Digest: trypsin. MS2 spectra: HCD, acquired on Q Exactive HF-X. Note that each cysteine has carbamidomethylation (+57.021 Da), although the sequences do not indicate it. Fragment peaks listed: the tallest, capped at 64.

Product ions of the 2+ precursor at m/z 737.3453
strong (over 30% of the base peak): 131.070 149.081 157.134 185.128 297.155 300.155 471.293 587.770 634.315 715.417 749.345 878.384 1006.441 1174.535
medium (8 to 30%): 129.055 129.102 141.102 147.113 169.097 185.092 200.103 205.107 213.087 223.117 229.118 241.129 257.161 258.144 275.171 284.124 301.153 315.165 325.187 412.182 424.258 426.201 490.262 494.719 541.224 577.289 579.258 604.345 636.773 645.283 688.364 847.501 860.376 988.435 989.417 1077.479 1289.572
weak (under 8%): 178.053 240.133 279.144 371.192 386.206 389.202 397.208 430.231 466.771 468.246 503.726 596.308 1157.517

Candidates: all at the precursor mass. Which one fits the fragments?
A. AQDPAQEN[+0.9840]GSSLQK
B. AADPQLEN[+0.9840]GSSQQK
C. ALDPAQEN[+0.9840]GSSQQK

ALDPAQEN[+0.9840]GSSQQK, labeled C. Matched b and y ions per candidate: 4 for A, 8 for B and 19 for C.

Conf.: 0.99
Fragment ions:
m/z 129.102: y1-H2O+
m/z 141.102: int. PA-CO
m/z 147.113: y1+
m/z 157.134: a2+
m/z 169.097: int. PA
m/z 185.092: int. DP-CO
m/z 185.128: b2+
m/z 200.103: int. AQ
m/z 213.087: int. DP
m/z 229.118: int. LD
m/z 257.161: y2-H2O+
m/z 258.144: y2-NH3+
m/z 275.171: y2+
m/z 284.124: int. DPA
m/z 297.155: int. PAQ
m/z 300.155: b3+
m/z 386.206: y3-NH3+
m/z 397.208: b4+
m/z 412.182: int. DPAQ
m/z 426.201: int. PAQE
m/z 468.246: b5+
m/z 490.262: y4+
m/z 494.719: y9-H2O++
m/z 503.726: y9++
m/z 541.224: int. PAQEN[+0.9840]
m/z 577.289: y5+
m/z 579.258: y11-NH3++
m/z 587.770: y11++
m/z 596.308: b6+
m/z 634.315: y6+
m/z 636.773: y12-NH3++
m/z 645.283: y12++
m/z 749.345: y7+
m/z 860.376: y8-H2O+
m/z 878.384: y8+
m/z 988.435: y9-H2O+
m/z 989.417: y9-NH3+
m/z 1006.441: y9+
m/z 1077.479: y10+
m/z 1157.517: y11-NH3+
m/z 1174.535: y11+
m/z 1289.572: y12+